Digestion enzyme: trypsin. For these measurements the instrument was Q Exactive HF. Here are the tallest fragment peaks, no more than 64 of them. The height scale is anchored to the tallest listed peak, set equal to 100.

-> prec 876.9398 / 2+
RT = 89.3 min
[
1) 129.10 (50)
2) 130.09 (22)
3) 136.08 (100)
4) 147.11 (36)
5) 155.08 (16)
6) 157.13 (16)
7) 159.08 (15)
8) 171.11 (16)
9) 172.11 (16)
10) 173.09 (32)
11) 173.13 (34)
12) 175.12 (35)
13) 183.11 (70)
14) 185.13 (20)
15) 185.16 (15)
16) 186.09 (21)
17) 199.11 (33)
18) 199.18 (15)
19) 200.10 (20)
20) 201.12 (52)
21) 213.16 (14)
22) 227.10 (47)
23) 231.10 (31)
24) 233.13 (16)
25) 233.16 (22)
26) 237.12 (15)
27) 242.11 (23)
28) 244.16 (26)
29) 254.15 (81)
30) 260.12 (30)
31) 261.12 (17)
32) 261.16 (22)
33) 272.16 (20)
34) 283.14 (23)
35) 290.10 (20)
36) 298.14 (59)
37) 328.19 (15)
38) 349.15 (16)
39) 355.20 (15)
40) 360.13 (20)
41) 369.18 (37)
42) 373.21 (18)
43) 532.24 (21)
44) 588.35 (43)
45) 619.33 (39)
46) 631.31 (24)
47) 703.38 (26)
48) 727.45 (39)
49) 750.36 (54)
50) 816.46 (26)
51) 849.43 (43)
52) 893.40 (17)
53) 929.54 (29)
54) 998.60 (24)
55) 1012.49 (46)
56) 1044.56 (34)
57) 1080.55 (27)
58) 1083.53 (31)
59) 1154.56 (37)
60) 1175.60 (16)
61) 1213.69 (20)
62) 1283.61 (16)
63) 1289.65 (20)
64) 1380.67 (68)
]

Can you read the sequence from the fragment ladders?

Precursor m/z = 876.9398, charge = 2+, neutral mass = 1751.865 Da.

y series read C-terminus first; origin at water plus a proton (19.018):
y1 147.11: +128.09 = K
y? 619.33: +472.22 = a gap that this step does not resolve
y? 750.36: +131.03 = M
y? 849.43: +99.07 = V
y? 1012.49: +163.06 = Y
y? 1083.53: +71.04 = A
y? 1154.56: +71.03 = A
y? 1283.61: +129.05 = E
y? 1380.67: +97.06 = P
Taking the last y ion from MH+ leaves 372.20 = a gap that this step does not resolve

The b ions, taken from the N-terminus, build up from a proton (1.007):
b2 201.12: +200.11 = perhaps L/I + S, or T + V (order unknown)
b3 272.16: +71.04 = A
b4 373.21: +101.05 = T

Result: [gap 200.11]ATPEAAYVM[gap 472.22]K, incomplete where a mass is shown.

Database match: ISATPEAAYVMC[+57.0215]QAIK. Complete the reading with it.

Gap 200.11 -> IS (200.116)
Gap 472.22 -> C[+57.0215]QAI (472.210)
The peptide's calculated mass is 1751.859 Da.

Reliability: 99%
Fragment ions:
m/z 129.10: y(1)-H2O
m/z 130.09: y(1)-NH3
m/z 136.08: Y immonium
m/z 147.11: y(1)
m/z 155.08: AT-H2O internal
m/z 157.13: AI-CO internal
m/z 159.08: SA internal
m/z 171.11: TP-CO internal
m/z 172.11: QA-CO internal
m/z 173.09: AT internal
m/z 173.13: a(2)
m/z 183.11: b(2)-H2O
m/z 185.13: AI internal
m/z 199.11: TP internal
m/z 200.10: QA internal
m/z 201.12: b(2)
m/z 227.10: PE internal
m/z 242.11: SAT-H2O internal
m/z 244.16: a(3)
m/z 254.15: b(3)-H2O
m/z 260.12: SAT internal
m/z 272.16: b(3)
m/z 298.14: PEA internal
m/z 355.20: b(4)-H2O
m/z 369.18: PEAA internal
m/z 373.21: b(4)
m/z 532.24: PEAAY internal
m/z 619.33: y(5)
m/z 631.31: PEAAYV internal
m/z 750.36: y(6)
m/z 849.43: y(7)
m/z 1012.49: y(8)
m/z 1083.53: y(9)
m/z 1154.56: y(10)
m/z 1283.61: y(11)
m/z 1380.67: y(12)